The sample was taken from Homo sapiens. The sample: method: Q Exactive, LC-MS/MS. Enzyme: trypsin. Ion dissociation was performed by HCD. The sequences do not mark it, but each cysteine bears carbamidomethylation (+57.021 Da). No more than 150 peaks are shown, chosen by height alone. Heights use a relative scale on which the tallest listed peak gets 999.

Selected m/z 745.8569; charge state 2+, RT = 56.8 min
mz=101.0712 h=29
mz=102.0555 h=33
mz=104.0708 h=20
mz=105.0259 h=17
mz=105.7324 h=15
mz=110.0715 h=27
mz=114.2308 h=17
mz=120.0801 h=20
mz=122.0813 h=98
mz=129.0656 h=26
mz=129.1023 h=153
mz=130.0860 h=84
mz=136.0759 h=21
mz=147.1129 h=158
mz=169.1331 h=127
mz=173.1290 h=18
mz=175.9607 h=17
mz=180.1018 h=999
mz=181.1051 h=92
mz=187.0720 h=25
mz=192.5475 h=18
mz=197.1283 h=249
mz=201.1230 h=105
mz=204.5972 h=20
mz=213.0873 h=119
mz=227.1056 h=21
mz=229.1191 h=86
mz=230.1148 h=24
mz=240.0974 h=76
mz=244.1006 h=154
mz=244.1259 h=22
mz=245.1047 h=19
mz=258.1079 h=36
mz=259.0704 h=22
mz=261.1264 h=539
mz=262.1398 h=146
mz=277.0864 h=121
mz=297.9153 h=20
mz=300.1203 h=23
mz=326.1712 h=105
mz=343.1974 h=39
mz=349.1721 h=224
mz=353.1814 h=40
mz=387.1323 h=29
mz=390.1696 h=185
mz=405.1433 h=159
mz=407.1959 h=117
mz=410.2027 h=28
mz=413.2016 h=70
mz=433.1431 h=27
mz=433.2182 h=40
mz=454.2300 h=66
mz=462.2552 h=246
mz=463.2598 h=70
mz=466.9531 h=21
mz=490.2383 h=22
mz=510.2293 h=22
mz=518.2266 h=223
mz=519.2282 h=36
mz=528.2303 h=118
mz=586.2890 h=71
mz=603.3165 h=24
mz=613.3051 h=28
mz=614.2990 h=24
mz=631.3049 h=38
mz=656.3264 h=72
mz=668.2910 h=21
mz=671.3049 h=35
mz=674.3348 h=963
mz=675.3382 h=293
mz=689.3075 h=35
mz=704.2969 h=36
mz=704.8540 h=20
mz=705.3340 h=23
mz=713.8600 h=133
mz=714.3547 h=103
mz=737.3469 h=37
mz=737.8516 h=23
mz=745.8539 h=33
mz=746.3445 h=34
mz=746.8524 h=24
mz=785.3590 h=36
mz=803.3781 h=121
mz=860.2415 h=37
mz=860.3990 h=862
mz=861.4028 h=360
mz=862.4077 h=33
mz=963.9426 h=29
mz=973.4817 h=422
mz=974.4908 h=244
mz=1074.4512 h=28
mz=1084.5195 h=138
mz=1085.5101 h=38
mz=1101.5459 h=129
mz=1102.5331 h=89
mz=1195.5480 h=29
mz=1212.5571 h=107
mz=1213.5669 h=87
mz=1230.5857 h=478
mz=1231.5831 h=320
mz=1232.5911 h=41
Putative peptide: LM[+15.9949]EQLGEPDLSDK
Est. probability: 0.99
Lower-ranked matches: none in contention
Monoisotopic mass: 1489.6970 Da | Mass error: +1.5 ppm | Species: Homo sapiens | Neutral mass: 1489.699 Da
Peak labels: 101.0712 = imm Q | 102.0555 = imm E | 129.1023 = y1-H2O | 130.0860 = y1-NH3 | 147.1129 = y1 | 173.1290 = LS-CO internal | 187.0720 = GE internal | 197.1283 = b2-CH4SO | 201.1230 = LS internal | 213.0873 = PD internal | 229.1191 = DL internal | 230.1148 = EQ-CO internal | 240.0974 = EQ-H2O internal | 244.1259 = y2-H2O | 258.1079 = EQ internal | 261.1264 = b2 | 262.1398 = y2 | 277.0864 = M[+15.9949]E internal | 326.1712 = b3-CH4SO | 349.1721 = y3 | 387.1323 = M[+15.9949]EQ-H2O internal | 390.1696 = b3 | 405.1433 = M[+15.9949]EQ internal | 413.2016 = PDLS internal | 454.2300 = b4-CH4SO | 462.2552 = y4 | 463.2598 = y4 13C | 518.2266 = b4 | 519.2282 = b4 13C | 528.2303 = PDLSD internal | 613.3051 = b5-H2O | 656.3264 = y6-H2O | 671.3049 = b6-NH3 | 674.3348 = y6 | 675.3382 = y6 13C | 689.3075 = y12 2+ | 713.8600 = prec-CH4SO 2+ | 737.3469 = prec-NH3 2+ | 737.8516 = prec-NH3 2+ 13C | 745.8539 = prec 2+ | 803.3781 = y7 | 860.3990 = y8 | 861.4028 = y8 13C | 862.4077 = y8 13C2 | 973.4817 = y9 | 974.4908 = y9 13C | 1084.5195 = y10-NH3 | 1101.5459 = y10 | 1230.5857 = y11 | 1231.5831 = y11 13C | 1232.5911 = y11 13C2